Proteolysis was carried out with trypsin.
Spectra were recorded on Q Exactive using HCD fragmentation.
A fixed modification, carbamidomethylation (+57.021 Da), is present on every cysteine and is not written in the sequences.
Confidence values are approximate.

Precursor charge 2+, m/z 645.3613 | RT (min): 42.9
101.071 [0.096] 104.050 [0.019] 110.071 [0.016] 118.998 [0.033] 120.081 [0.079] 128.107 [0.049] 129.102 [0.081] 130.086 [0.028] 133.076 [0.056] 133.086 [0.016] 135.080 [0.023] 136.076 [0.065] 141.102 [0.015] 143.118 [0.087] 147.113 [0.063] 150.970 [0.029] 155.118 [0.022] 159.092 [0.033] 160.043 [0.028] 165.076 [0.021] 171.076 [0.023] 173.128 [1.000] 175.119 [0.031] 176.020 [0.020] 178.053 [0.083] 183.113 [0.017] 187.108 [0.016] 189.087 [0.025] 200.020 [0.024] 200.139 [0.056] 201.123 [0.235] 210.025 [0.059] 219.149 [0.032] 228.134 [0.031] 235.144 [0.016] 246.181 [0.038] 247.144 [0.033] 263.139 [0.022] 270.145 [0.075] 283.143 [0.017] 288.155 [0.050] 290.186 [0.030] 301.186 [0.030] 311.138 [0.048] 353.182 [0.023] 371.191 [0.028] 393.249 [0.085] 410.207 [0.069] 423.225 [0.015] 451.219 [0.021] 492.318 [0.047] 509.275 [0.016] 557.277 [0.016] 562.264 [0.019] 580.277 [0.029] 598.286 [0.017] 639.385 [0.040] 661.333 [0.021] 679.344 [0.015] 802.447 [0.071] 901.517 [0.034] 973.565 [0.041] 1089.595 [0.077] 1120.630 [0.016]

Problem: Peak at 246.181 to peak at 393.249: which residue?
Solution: The distance between the peaks is 147.068, which fits the residue mass of phenylalanine (F), 147.068.

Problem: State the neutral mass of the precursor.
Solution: By the relation M = (m/z − 1.00728) × 2, M is 1288.708 Da.

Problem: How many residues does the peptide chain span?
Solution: Number of residues: 11.

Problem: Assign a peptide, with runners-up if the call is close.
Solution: TVSTVYFVFVK
Match probability: 99%

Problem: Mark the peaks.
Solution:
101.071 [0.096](none) 104.050 [0.019](none) 110.071 [0.016](none) 118.998 [0.033](none) 120.081 [0.079](imm F) 128.107 [0.049](none) 129.102 [0.081](y1-H2O) 130.086 [0.028](y1-NH3) 133.076 [0.056](none) 133.086 [0.016](none) 135.080 [0.023](none) 136.076 [0.065](imm Y) 141.102 [0.015](none) 143.118 [0.087](none) 147.113 [0.063](y1) 150.970 [0.029](none) 155.118 [0.022](none) 159.092 [0.033](none) 160.043 [0.028](none) 165.076 [0.021](none) 171.076 [0.023](internal-ST-H2O) 173.128 [1.000](a2) 175.119 [0.031](none) 176.020 [0.020](none) 178.053 [0.083](none) 183.113 [0.017](b2-H2O) 187.108 [0.016](internal-VS) 189.087 [0.025](internal-ST) 200.020 [0.024](none) 200.139 [0.056](none) 201.123 [0.235](b2) 210.025 [0.059](none) 219.149 [0.032](internal-FV-CO) 228.134 [0.031](none) 235.144 [0.016](internal-VY-CO) 246.181 [0.038](y2) 247.144 [0.033](internal-FV) 263.139 [0.022](internal-VY) 270.145 [0.075](b3-H2O) 283.143 [0.017](internal-YF-CO) 288.155 [0.050](b3) 290.186 [0.030](none) 301.186 [0.030](none) 311.138 [0.048](internal-YF) 353.182 [0.023](none) 371.191 [0.028](b4-H2O) 393.249 [0.085](y3) 410.207 [0.069](internal-VYF) 423.225 [0.015](none) 451.219 [0.021](internal-STVY) 492.318 [0.047](y4) 509.275 [0.016](internal-VYFV) 557.277 [0.016](internal-YFVF) 562.264 [0.019](none) 580.277 [0.029](none) 598.286 [0.017](none) 639.385 [0.040](y5) 661.333 [0.021](none) 679.344 [0.015](none) 802.447 [0.071](y6) 901.517 [0.034](y7) 973.565 [0.041](none) 1089.595 [0.077](y9) 1120.630 [0.016](none)